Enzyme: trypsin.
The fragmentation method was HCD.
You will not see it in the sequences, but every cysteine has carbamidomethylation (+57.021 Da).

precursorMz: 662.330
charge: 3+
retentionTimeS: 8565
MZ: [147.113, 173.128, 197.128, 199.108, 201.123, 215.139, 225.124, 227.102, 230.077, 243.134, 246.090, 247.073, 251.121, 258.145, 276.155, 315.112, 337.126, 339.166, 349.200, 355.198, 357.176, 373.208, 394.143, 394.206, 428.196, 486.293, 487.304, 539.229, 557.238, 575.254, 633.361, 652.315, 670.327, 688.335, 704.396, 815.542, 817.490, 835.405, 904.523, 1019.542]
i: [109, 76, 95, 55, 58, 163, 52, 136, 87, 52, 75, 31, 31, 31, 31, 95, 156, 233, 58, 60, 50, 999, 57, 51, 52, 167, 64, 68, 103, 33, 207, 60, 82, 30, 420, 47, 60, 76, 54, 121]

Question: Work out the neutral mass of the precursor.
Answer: Take the m/z, subtract 1.00728, multiply what remains by 3, and you get 1983.968 Da.

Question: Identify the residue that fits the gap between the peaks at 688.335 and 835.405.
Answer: The distance between the peaks is 147.070, which fits the residue mass of phenylalanine (F), 147.068.

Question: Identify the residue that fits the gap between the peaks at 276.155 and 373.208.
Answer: A residue mass of 97.053, that of proline (P), matches the observed gap of 97.053.

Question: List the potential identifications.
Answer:
- EINMSLFMDSLAFLPEK (0.99)

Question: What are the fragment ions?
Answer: y1 = 147.113, y2 = 276.155, y3 = 373.208, y4 = 486.293, y5 = 633.361, y6 = 704.396, y7 = 817.490, y8 = 904.523, y9 = 1019.542, b2 = 243.134, b3 = 357.176, b5 = 575.254, b6 = 688.335, b7 = 835.405, y2-H2O = 258.145, y3-H2O = 355.198, b2-H2O = 225.124, b3-H2O = 339.166, b5-H2O = 557.238, b6-H2O = 670.327, a2 = 215.139, int SL-CO = 173.128, int PE-CO = 199.108, int SL = 201.123, int PE = 227.102, int NM = 246.090, int MD = 247.073, int FMD = 394.143

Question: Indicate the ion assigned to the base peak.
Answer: The peak at m/z 373.208 is the ion y3, which here means the last 3 residues (PEK), charge 1+.

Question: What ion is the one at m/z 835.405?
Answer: The peak at m/z 835.405 is the ion b7, which here means the first 7 residues (EINMSLF), charge 1+.

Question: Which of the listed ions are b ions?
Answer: b2, b3, b5, b6 and b7.